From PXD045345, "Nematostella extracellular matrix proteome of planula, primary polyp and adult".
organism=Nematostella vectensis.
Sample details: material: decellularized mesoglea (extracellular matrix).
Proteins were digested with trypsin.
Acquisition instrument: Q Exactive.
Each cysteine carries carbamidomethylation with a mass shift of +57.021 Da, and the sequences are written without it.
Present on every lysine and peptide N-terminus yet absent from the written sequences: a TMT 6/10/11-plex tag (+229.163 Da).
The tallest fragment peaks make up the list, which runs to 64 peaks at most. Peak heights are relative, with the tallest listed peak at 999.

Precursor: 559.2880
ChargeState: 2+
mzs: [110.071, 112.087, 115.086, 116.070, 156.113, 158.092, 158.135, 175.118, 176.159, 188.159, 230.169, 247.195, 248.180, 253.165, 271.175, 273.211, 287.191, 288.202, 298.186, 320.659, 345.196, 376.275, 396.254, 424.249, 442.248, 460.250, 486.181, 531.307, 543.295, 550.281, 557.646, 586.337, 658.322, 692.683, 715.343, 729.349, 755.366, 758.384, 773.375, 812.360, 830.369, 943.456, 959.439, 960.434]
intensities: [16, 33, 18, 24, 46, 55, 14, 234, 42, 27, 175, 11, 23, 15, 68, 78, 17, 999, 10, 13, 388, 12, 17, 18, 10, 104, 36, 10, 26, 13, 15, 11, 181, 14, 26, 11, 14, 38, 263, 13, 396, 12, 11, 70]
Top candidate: DPTDGDLR
Reliability: 99%
Error: +0.0 ppm
Bond coverage: 7 of 7
Organism: Nematostella vectensis
Order not fixed by the main ion series: none
Explained peaks:
mz,ion
112.087,imm R-NH3
158.092,y1-NH3
175.118,y1
230.169,tag ion
271.175,y2-NH3
288.202,y2
345.196,b1
442.248,b2
460.250,y4
486.181,internal-PTDGD
543.295,b3
550.281,parent-H2O++
658.322,b4
715.343,b5
755.366,y7-H2O
773.375,y7
812.360,b6-H2O
830.369,b6
943.456,b7